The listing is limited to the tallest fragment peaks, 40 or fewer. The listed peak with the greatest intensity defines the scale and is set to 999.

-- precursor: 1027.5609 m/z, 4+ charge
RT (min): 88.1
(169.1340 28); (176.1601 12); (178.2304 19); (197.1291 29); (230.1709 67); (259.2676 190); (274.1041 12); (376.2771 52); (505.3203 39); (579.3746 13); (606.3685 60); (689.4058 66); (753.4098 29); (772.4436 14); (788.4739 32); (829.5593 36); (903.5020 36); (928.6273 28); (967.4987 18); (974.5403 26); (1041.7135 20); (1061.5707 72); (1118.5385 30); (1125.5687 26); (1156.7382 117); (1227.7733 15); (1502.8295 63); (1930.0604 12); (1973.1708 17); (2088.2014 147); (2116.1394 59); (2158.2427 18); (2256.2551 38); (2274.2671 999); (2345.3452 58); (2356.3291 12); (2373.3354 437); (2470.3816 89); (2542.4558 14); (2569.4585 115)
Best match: (+229.16)-LK(+229.16)EVLDAC(+57.02)DIK(+229.16)DADVPVISNVSADVM(+15.99)TEK(+229.16) - 99%
PTMs: a TMT 6/10/11-plex tag on the N-terminus, a TMT 6/10/11-plex tag on K2, carbamidomethylation on C8, a TMT 6/10/11-plex tag on K11, oxidation on M26 and a TMT 6/10/11-plex tag on K29
Elemental formula: C167[13C]16H308N38[15N]4O58S2
Backbone bonds with an ion: 18 of 28
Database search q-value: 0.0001
From protein: Malonyl CoA-acyl carrier protein transacylase (fabD, P71019)
Protein positions: 212-240
Protein's organism: Bacillus subtilis
Neutral mass: 4106.214 Da
Order taken from the database: L1-E3, C8-D9, I10-K11, A13-D14, I18-V21, S22-A23, D24-V25
Interpreted peaks: 2274.2671 (b14), 2373.3354 (b15), 2088.2014 (b12), 1156.7382 (b6), 2569.4585 (b17), 2470.3816 (b16), 1061.5707 (y8-CH4SO), 230.1709 (cleaved tag), 689.4058 (y4-CH4SO), 1502.8295 (b9), 606.3685 (y3), 2345.3452 (a15), 376.2771 (y1), 505.3203 (y2), 2256.2551 (b14-H2O), 903.5020 (y6-CH4SO), 829.5593 (b3), 788.4739 (y5-CH4SO), 753.4098 (y4), 197.1291 (VP internal), 169.1340 (VP-CO internal), 928.6273 (b4), 974.5403 (y7-CH4SO), 1125.5687 (y8), 1041.7135 (b5), 967.4987 (y6), 1973.1708 (b11), 1227.7733 (b7), 2356.3291 (b15-NH3), 274.1041 (SAD internal)

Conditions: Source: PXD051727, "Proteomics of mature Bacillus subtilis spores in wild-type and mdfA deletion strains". The biological source of the sample is Bacillus subtilis PY79. Sample conditions: strain: PY79; material: mature spores; extract: high pH reversed-phase peptide fraction; fraction: 4. The proteins had been digested by trypsin. For these measurements the instrument was Orbitrap Fusion.